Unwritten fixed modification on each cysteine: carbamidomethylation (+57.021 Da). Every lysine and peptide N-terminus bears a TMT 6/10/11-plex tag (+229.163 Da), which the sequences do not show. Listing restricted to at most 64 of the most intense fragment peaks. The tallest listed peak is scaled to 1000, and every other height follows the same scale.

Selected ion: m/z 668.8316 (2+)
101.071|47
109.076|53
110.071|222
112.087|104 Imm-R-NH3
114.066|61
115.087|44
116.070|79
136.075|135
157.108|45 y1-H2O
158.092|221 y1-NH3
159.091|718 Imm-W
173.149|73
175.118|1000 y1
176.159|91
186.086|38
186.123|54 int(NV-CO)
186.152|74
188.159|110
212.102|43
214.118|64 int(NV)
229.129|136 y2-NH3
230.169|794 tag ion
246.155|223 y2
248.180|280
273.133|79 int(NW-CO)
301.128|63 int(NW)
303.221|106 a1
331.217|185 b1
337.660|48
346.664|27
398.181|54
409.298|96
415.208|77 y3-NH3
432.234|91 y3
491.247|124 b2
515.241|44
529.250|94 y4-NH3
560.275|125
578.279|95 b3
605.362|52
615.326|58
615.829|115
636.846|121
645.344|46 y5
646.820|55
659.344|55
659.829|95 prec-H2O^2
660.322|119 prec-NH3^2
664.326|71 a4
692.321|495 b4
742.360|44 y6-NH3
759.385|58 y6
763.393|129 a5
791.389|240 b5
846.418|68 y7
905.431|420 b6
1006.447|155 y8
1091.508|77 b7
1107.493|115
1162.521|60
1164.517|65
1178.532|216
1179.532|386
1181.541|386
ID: TCSNVNWAR, confident
PTMs: only the fixed ones
Theoretical neutral mass: 1335.6557 Da
Backbone bonds with an ion: 8 of 8
Precursor neutral mass: 1335.649 Da
Residues the ladder does not order: none

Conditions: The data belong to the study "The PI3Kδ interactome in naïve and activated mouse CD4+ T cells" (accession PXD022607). The origin of the sample is Mus musculus. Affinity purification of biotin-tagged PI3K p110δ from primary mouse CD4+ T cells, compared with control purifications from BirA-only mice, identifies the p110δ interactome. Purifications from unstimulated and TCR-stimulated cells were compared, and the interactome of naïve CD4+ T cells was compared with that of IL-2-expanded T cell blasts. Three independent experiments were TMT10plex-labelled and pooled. The sample: material: CD4+ T cell blasts; extract: streptavidin affinity purification; mixed: p110δ-AviTag vs control pull-down, unstimulated vs TCR-stimulated. Enzyme: trypsin. The fragmentation method was HCD, and the measurements were made on Q Exactive Plus.